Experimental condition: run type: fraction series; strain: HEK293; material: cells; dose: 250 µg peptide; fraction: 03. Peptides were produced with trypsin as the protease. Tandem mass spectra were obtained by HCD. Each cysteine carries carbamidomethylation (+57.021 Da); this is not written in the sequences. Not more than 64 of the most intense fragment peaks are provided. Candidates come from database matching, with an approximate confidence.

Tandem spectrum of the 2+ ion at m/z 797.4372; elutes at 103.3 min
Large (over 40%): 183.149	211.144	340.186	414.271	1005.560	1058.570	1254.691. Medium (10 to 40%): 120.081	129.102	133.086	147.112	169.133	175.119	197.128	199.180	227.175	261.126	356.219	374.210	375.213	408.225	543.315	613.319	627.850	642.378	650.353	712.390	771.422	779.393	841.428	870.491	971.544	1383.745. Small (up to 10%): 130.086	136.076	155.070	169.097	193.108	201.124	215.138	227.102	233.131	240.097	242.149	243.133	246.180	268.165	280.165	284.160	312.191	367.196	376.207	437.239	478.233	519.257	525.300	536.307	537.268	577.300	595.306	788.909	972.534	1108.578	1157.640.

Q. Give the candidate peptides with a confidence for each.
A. PLEPVSTVQ(deam)VEPAVK (prob. 99%)

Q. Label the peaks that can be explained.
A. y_1-H2O at 129.10 | y_1-NH3 at 130.09 | y_1 at 147.11 | int PA at 169.10 | int PV-CO at 169.13 | a_2 at 183.15 | int PV at 197.13 | int TV at 201.12 | b_2 at 211.14 | int LE-CO at 215.14 | int EP at 227.10 | int LE at 243.13 | y_2 at 246.18 | int PAV at 268.17 | int PVS at 284.16 | a_3 at 312.19 | b_3 at 340.19 | y_4 at 414.27 | b_4 at 437.24 | y_5-H2O at 525.30 | b_5 at 536.31 | y_5 at 543.32 | int PVSTVQ(deam) at 613.32 | y_12(2+) at 627.85 | y_6 at 642.38 | y_7 at 771.42 | y_8 at 870.49 | y_9 at 971.54 | y_10 at 1058.57 | y_11 at 1157.64 | y_12 at 1254.69 | y_13 at 1383.75

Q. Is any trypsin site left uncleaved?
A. Zero.

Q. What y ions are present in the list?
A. y1, y2, y4, y5, y6, y7, y8, y9, y10, y11, y12 and y13.

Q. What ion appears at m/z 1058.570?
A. The ion y_10 accounts for m/z 1058.570: the last 10 residues (STVQVEPAVK), charge 1+.

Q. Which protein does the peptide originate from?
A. Protein PRRC2C (PRRC2C, Q9Y520), residues 1106 to 1120.